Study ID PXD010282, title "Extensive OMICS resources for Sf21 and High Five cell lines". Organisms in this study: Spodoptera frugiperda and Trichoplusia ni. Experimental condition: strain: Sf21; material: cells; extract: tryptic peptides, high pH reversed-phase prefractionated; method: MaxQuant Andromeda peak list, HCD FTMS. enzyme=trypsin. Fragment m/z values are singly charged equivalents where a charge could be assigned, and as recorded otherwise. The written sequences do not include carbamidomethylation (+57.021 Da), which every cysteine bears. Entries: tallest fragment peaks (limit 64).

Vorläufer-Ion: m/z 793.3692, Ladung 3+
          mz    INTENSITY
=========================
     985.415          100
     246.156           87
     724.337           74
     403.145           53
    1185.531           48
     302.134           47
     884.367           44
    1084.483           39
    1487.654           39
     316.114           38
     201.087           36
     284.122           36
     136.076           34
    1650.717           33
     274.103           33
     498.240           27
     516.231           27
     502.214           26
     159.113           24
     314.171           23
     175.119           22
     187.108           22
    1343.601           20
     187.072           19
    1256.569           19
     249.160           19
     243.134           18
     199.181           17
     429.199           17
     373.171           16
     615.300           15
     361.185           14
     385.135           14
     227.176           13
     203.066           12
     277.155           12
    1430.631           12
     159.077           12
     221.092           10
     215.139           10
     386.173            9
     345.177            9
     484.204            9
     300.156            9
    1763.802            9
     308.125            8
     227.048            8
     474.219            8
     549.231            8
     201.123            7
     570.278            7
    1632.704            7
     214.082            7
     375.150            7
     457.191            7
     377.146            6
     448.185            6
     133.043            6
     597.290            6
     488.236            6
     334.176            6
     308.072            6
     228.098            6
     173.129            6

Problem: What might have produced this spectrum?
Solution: VSDAEIIYGSSATVTCPEHDAR
Confidence in the match: high, 99%
Runners-up: nothing close

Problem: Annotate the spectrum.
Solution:
133.043,imm. C(cam)
136.076,imm. Y
159.077,int(SA)
159.113,a2
173.129,int(TV-CO)
175.119,y1
187.072,int(DA)
187.108,b2
199.181,int(II-CO)
201.087,int(AE)
201.123,int(TV)
203.066,int(SD)
215.139,int(EI-CO)
221.092,int(YG)
227.176,int(II)
243.134,int(EI)
246.156,y2
249.160,int(IY-CO)
274.103,int(SDA)
277.155,int(IY)
284.122,b3-H2O
302.134,b3
308.125,int(YGS)
314.171,int(AEI)
316.114,int(DAE)
334.176,int(IYG)
345.177,a4
361.185,y3
373.171,b4
403.145,int(SDAE)
429.199,int(DAEI)
474.219,a5
484.204,b5-H2O
498.240,y4
502.214,b5
597.290,b6-H2O
615.300,b6
724.337,y6
884.367,y7
985.415,y8
1084.483,y9
1185.531,y10
1256.569,y11
1343.601,y12
1430.631,y13
1487.654,y14
1632.704,y15-H2O
1650.717,y15
1763.802,y16

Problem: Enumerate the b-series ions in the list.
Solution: b2, b3, b4, b5 and b6.

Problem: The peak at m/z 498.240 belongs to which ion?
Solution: m/z 498.240 is due to y4, that is, the last 4 residues (HDAR), charge 1+.

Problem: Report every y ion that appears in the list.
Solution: y1, y2, y3, y4, y6, y7, y8, y9, y10, y11, y12, y13, y14, y15 and y16.

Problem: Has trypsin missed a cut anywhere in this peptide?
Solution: The peptide contains none.